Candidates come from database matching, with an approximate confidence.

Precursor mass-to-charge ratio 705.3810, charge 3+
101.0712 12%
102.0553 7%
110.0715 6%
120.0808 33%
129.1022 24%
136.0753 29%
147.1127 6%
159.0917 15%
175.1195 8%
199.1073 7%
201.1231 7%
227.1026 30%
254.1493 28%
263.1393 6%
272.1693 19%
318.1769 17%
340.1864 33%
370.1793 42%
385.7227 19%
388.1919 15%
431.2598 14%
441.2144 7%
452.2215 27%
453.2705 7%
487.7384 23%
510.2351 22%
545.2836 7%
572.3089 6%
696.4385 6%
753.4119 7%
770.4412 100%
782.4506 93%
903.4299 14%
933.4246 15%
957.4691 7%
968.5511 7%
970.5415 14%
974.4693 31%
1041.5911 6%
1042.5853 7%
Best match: TPFSVGWQAVATVPEILNGK, 90%
Formula: C98H152N24O28 | Theoretical neutral mass: 2113.1208 Da | Residues whose order the peaks leave open: T1-P2, F3-Q8, A11-V13, P14-I16, N18-G19
Ions assigned:
Q immonium	101.0712
E immonium	102.0553
F immonium	120.0808
y1-H2O	129.1022
y1	147.1127
W immonium	159.0917
b2	199.1073
y3	318.1769
int PEI	340.1864
y7++	385.7227
y4	431.2598
int PEIL	453.2705
y7-NH3	753.4119
y7	770.4412
b8	903.4299
b9	974.4693
y10	1041.5911
y10 M+1	1042.5853

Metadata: The sample was sourced from Homo sapiens. Recorded for this sample: material: cerebrospinal fluid; method: label-free nanoLC-MS/MS, Q Exactive DDA Top12. MS/MS fragmentation: HCD.